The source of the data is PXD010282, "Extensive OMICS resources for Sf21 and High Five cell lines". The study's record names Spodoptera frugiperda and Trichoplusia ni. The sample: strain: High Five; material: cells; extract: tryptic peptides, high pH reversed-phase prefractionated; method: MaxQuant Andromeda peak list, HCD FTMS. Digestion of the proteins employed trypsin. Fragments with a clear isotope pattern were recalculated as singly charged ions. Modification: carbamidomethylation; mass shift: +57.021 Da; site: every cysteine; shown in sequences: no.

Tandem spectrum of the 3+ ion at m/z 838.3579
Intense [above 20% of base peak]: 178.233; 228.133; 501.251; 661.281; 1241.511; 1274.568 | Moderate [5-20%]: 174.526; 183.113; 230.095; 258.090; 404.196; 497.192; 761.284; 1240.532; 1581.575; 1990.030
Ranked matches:
- INICGHQCQEPCNQICPPCK (prob. 0.90)
Chemical formula: C100H161N33O33S5 | Calculated monoisotopic mass: 2512.0538 Da | Explained intensity: 58% | Bonds covered: 5 of 19 | Protein: NFX1-type zinc finger-containing protein 1-like (LOC113498514, A0A7E5W1E6) | Taxon: Trichoplusia ni
Ion assignments: 404.20 is y3+ +PCK, 661.28 is y5+ +CP, 228.13 is b2+ +IN, 501.25 is b4+ +IC, 1240.53 is b10+, 230.10 is internal-PC-CO, 258.09 is internal-PC